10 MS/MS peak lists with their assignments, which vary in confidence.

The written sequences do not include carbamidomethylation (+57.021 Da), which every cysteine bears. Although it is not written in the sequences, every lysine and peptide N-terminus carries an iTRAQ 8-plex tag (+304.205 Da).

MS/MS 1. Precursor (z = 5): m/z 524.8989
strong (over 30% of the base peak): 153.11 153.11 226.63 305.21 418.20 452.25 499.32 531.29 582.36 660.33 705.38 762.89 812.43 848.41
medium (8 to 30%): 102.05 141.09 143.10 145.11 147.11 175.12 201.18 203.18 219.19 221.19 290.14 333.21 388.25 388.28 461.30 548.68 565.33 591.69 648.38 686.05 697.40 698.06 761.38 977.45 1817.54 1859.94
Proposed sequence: M[Oxidation]IKVDKESTELQDR (0.99)
Modified residues: oxidation on M1
Theoretical neutral mass: 2619.4670 Da
Bonds covered: 13 of 13
Measured neutral mass: 2619.458 Da
Fragment annotation: 102.05 is imm E; 175.12 is y1; 290.14 is y2; 305.21 is intact tag; 418.20 is y3; 452.25 is b1; 499.32 is b3 2+; 531.29 is y4; 548.68 is b6 3+; 565.33 is b2; 591.69 is b7 3+; 660.33 is y5; 686.05 is y12 3+; 697.40 is b10 3+; 705.38 is y9 2+; 761.38 is y6; 762.89 is y10 2+; 812.43 is y11 2+; 848.41 is y7; 977.45 is y8

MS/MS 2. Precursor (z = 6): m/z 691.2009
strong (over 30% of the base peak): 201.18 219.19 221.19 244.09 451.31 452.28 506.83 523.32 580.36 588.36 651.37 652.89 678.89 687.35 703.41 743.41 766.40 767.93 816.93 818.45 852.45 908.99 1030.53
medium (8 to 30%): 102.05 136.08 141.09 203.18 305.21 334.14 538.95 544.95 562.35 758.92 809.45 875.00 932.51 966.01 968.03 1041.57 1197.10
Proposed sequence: FAQDTGKEMALNEYADLTETEYKEK at M+1 (0.95)
Modified residues: only the fixed ones
Theoretical neutral mass: 4140.1648 Da
Bonds covered: 17 of 24
Measured neutral mass: 4141.162 Da (M+1 peak)
Fragment annotation: 102.05 is imm E; 136.08 is imm Y; 244.09 is internal-QD; 305.21 is intact tag; 451.31 is y1; 452.28 is b1; 506.83 is y3 2+; 523.32 is b2; 562.35 is y2-H2O; 580.36 is y2; 588.36 is y4 2+; 651.37 is b3; 652.89 is y5 2+; 678.89 is b7 2+; 703.41 is y6 2+; 743.41 is b8 2+; 758.92 is y7-H2O 2+; 766.40 is b4; 767.93 is y7 2+; 809.45 is y8-H2O 2+; 818.45 is y8 2+; 875.00 is y9 2+; 932.51 is y10 2+; 968.03 is y11 2+; 1197.10 is b16 2+

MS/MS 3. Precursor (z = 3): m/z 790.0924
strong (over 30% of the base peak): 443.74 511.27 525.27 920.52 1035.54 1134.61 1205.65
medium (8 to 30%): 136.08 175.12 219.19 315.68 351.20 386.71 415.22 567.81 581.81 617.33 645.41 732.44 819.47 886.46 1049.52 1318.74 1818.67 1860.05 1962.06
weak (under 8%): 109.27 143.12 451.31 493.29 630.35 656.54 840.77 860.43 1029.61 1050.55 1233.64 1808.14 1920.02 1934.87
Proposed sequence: STHAAGGYIAVDTSSPIFLR at M+1 (0.99)
Modified residues: only the fixed ones
Theoretical neutral mass: 2366.2537 Da
Bonds covered: 15 of 19
Measured neutral mass: 2367.255 Da (M+1 peak)
Fragment annotation: 136.08 is imm Y; 175.12 is y1; 315.68 is b3 2+; 351.20 is b4 2+; 386.71 is b5 2+; 415.22 is b6 2+; 443.74 is b7 2+; 493.29 is b2; 525.27 is b8 2+; 567.81 is y10 2+; 581.81 is b9 2+; 617.33 is b10 2+; 630.35 is b3; 645.41 is y5; 732.44 is y6; 819.47 is y7; 886.46 is b7; 920.52 is y8; 1035.54 is y9; 1049.52 is b8; 1134.61 is y10; 1205.65 is y11; 1233.64 is b10; 1318.74 is y12

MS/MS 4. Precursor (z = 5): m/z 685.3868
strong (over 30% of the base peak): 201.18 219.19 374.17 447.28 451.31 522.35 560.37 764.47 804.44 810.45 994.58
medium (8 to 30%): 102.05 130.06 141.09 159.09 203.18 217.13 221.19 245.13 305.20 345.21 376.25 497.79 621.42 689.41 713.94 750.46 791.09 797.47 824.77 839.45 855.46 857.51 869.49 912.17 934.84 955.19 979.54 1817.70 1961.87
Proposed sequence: AAIEQSEKDEWTKPFEVAK (0.99)
Modified residues: only the fixed ones
Theoretical neutral mass: 3421.9168 Da
Bonds covered: 15 of 18
Measured neutral mass: 3421.898 Da
Fragment annotation: 102.05 is imm E; 159.09 is imm W; 217.13 is internal-PF-CO; 245.13 is internal-PF; 374.17 is internal-PFE; 376.25 is b1; 447.28 is b2; 451.31 is y1; 497.79 is y6 2+; 522.35 is y2; 560.37 is b3; 621.42 is y3; 689.41 is b4; 713.94 is y7 2+; 750.46 is y4; 764.47 is y8 2+; 797.47 is y12 3+; 810.45 is b13 3+; 855.46 is b10 2+; 857.51 is y9 2+; 869.49 is y14 3+; 912.17 is y15 3+; 934.84 is b16 3+; 955.19 is y16 3+; 979.54 is y11 2+; 994.58 is y6

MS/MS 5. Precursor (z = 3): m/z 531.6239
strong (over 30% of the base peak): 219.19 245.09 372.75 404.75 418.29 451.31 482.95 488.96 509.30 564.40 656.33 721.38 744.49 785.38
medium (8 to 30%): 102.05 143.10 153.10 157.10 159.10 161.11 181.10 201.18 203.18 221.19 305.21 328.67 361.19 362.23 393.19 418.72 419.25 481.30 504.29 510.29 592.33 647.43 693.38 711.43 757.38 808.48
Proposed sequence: GFM[Oxidation]EPM[Oxidation]LK (0.95)
Modified residues: oxidation on M3 and oxidation on M6
Theoretical neutral mass: 1591.8563 Da
Bonds covered: 7 of 7
Measured neutral mass: 1591.850 Da
Fragment annotation: 102.05 is imm E; 245.09 is internal-PM[Oxidation]; 305.21 is intact tag; 362.23 is b1; 372.75 is y4-CH4SO 2+; 404.75 is y4 2+; 451.31 is y1; 481.30 is a2; 509.30 is b2; 510.29 is precursor-CH4SO 3+; 564.40 is y2; 592.33 is b3-CH4SO; 647.43 is y3-CH4SO; 656.33 is b3; 711.43 is y3; 721.38 is b4-CH4SO; 744.49 is y4-CH4SO; 757.38 is a4; 785.38 is b4; 808.48 is y4

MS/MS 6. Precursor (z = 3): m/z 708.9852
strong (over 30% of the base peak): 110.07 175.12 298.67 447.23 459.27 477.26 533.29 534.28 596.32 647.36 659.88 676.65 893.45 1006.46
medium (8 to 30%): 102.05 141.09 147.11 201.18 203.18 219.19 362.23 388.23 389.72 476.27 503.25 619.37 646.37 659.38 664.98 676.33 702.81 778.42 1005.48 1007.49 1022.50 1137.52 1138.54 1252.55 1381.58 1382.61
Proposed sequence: GNGIEDDEDS[Phospho]LHANVR (0.99)
Modified residues: phosphorylation on S10
Theoretical neutral mass: 2123.9428 Da
Bonds covered: 9 of 15
Measured neutral mass: 2123.934 Da
Fragment annotation: 102.05 is imm E; 110.07 is imm H; 175.12 is y1; 298.67 is y5 2+; 362.23 is b1; 388.23 is y3; 389.72 is y7-H3PO4 2+; 447.23 is y8-H3PO4 2+; 459.27 is y4; 476.27 is b2; 533.29 is b3; 596.32 is y5; 646.37 is b4; 676.33 is precursor-H3PO4 3+; 778.42 is y7-H3PO4; 893.45 is y8-H3PO4; 1005.48 is b7; 1022.50 is y9-H3PO4; 1137.52 is y10-H3PO4; 1252.55 is y11-H3PO4; 1381.58 is y12-H3PO4; 1382.61 is y12-H3PO4 isotope

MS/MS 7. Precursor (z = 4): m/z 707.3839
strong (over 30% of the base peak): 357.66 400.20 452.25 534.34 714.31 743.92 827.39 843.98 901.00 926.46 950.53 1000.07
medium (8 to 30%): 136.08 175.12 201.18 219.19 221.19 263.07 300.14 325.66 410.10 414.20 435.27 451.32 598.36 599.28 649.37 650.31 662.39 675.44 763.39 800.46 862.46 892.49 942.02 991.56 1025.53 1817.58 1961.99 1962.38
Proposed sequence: M[Oxidation]M[Oxidation]DIVVNSLYQNKDVFLR at M+1 (0.99)
Modified residues: oxidation on M1 and oxidation on M2
Theoretical neutral mass: 2824.5077 Da
Bonds covered: 15 of 17
Measured neutral mass: 2825.506 Da (M+1 peak)
Fragment annotation: 136.08 is imm Y; 175.12 is y1; 263.07 is internal-M[Oxidation]D; 435.27 is y3; 452.25 is b1; 534.34 is y4; 598.36 is y7 2+; 599.28 is b2; 649.37 is y5; 650.31 is b3-CH4SO; 662.39 is y8 2+; 714.31 is b3; 743.92 is y9 2+; 763.39 is b4-CH4SO; 800.46 is y10 2+; 827.39 is b4; 843.98 is y11 2+; 862.46 is b5-CH4SO; 892.49 is y12-NH3 2+; 901.00 is y12 2+; 926.46 is b5; 942.02 is y13-NH3 2+; 950.53 is y13 2+; 991.56 is y14-NH3 2+; 1000.07 is y14 2+; 1025.53 is b6

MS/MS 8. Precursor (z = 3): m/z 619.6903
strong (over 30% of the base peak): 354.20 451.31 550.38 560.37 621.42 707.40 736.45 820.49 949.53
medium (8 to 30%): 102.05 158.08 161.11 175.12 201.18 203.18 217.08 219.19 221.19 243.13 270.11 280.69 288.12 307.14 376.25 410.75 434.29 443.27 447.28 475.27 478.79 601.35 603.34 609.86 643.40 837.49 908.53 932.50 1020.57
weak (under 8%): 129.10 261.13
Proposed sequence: AALM[Oxidation]LEATDAVK (0.99)
Modified residues: oxidation on M4
Theoretical neutral mass: 1856.0539 Da
Bonds covered: 11 of 11
Measured neutral mass: 1856.049 Da
Fragment annotation: 102.05 is imm E; 217.08 is internal-TD; 243.13 is internal-LE; 261.13 is internal-LM[Oxidation]; 270.11 is internal-ATD-H2O; 288.12 is internal-ATD; 376.25 is b1; 434.29 is y1-NH3; 447.28 is b2; 451.31 is y1; 550.38 is y2; 560.37 is b3; 621.42 is y3; 643.40 is b4-CH4SO; 707.40 is b4; 736.45 is y4; 820.49 is b5; 837.49 is y5; 908.53 is y6; 949.53 is b6; 1020.57 is b7

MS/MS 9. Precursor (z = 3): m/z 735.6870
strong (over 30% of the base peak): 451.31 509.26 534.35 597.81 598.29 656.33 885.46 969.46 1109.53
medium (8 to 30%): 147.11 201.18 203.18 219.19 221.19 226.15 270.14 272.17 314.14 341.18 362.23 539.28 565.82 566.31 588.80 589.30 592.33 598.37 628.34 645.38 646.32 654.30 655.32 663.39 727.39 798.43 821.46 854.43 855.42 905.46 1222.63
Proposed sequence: GM[Oxidation]FPTDAS[Phospho]LSAEM[Oxidation]K (0.98)
Modified residues: oxidation on M2, phosphorylation on S8 and oxidation on M13
Theoretical neutral mass: 2204.0356 Da
Bonds covered: 9 of 13
Measured neutral mass: 2204.039 Da
Fragment annotation: 314.14 is internal-PTD; 362.23 is b1; 451.31 is y1; 509.26 is b2; 534.35 is y2-CH4SO; 592.33 is b3-CH4SO; 628.34 is a3; 656.33 is b3; 663.39 is y3-CH4SO; 727.39 is y3; 798.43 is y4; 821.46 is y5-CH4SO; 854.43 is b5; 885.46 is y5; 905.46 is b6-CH4SO; 969.46 is b6; 1109.53 is b8-H3PO4

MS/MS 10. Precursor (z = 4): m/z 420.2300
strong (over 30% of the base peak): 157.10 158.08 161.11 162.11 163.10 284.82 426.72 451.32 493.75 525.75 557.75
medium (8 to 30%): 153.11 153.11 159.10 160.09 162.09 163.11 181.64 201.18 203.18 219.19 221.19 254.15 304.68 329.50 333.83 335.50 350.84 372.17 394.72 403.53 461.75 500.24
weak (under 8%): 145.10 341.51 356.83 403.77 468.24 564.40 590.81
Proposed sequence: no reliable match
Measured neutral mass: 1676.891 Da

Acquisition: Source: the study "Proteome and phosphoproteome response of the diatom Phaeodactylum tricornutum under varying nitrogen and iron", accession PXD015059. The sample analysed here came from Phaeodactylum tricornutum. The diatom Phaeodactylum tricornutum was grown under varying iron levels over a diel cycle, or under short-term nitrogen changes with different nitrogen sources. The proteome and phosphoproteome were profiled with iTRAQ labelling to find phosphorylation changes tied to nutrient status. These spectra were measured on LTQ Orbitrap Velos.